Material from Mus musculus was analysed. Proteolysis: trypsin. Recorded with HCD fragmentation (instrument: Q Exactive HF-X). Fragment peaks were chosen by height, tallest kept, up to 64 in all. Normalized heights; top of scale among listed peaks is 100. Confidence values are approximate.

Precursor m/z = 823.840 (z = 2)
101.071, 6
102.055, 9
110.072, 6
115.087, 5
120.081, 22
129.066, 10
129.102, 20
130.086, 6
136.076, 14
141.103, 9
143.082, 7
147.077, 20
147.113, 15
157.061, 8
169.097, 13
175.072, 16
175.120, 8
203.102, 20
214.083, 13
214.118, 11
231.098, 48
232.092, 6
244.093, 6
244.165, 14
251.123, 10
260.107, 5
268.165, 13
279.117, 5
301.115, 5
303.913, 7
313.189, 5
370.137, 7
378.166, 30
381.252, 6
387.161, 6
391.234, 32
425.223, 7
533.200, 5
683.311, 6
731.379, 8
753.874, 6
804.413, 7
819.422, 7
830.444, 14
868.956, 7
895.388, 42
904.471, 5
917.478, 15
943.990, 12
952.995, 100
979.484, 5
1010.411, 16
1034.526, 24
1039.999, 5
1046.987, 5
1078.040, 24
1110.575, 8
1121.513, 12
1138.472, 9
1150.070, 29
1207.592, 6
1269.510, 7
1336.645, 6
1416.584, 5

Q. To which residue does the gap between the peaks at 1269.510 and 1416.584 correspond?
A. The gap is 147.074, which matches phenylalanine (F), residue mass 147.068.

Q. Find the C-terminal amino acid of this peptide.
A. K, lysine.

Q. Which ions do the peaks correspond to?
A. y1 147.113, y3 425.223, y5 683.311, y7 895.388, y8 1010.411, y9 1138.472, y10 1269.510, y11 1416.584, b2 231.098, b3 378.166, y1-H2O 129.102, y1-NH3 130.086, a2 203.102, imm. Q 101.071, imm. E 102.055, imm. F 120.081

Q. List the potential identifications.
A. TEFMQDPDEEFMK
Confidence: confident

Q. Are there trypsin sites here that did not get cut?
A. Zero.

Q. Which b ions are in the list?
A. b2 and b3.